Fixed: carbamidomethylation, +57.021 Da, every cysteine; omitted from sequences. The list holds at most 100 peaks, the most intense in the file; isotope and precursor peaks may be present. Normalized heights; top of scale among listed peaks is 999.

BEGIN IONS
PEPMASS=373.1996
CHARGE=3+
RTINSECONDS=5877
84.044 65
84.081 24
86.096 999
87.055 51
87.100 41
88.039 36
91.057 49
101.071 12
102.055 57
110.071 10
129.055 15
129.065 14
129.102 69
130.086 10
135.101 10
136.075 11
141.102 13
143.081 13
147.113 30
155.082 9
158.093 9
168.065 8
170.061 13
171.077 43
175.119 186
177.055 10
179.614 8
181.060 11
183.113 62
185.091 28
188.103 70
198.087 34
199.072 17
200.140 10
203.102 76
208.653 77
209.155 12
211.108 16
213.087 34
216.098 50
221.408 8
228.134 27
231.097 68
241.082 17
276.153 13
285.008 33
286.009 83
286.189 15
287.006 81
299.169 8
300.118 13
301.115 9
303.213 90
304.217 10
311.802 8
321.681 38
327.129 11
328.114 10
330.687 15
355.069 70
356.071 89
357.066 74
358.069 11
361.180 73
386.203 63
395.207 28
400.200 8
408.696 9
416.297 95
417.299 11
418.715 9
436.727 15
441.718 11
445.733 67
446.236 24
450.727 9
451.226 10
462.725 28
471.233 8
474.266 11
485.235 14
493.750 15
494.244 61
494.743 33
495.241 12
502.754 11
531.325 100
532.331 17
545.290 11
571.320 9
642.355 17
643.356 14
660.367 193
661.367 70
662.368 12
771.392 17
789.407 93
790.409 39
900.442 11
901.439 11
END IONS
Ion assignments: Imm-E-H2O at 84.044, Imm-K-NH3 at 84.081, Imm-L/I at 86.096, Imm-N at 87.055, Imm-L/I 13C at 87.100, Imm-D at 88.039, Imm-E at 102.055, y1-NH3 at 158.093, y1 at 175.119, int NT-CO at 188.103, int NT-H2O at 198.087, a2 at 200.140, int TE-CO at 203.102, y3^2+ at 208.653, y3^2+ 13C at 209.155, b2-NH3 at 211.108, int TE-H2O at 213.087, int NT at 216.098, b2 at 228.134, int TE at 231.097, y2-NH3 at 286.189, y2 at 303.213, y2 13C at 304.217, y5-H2O^2+ at 321.681, y5^2+ at 330.687, y6-H2O^2+ at 386.203, y6^2+ at 395.207, y3 at 416.297, y3 13C at 417.299, y7-H2O^2+ at 436.727, y7^2+ at 445.733, y7^2+ 13C at 446.236, y8-H2O^2+ at 493.750, y8-NH3^2+ at 494.244, y8-NH3^2+ 13C at 494.743, y8-NH3^2+ 13C2 at 495.241, y8^2+ at 502.754, y4 at 531.325, y4 13C at 532.331, y5-H2O at 642.355, y5-H2O 13C at 643.356, y5 at 660.367, y5 13C at 661.367, y5 13C2 at 662.368, y6-H2O at 771.392, y6 at 789.407, y6 13C at 790.409
Leading candidate: INTEEDIKR
Reliability: near certain
Could also be: none close
Mods: none
Molecular formula: C46H80N14O18
Theoretical neutral mass: 1116.5775 Da
Explained intensity: 72%
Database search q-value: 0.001
Protein: Ribonucleoside-diphosphate reductase subunit alpha (nrdA, P55982)
Taxon: Helicobacter pylori
Residues the ladder does not order: none

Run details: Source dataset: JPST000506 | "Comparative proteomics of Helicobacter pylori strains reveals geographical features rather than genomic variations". Sample conditions: organism: Helicobacter pylori. The peptides come from proteins digested with trypsin.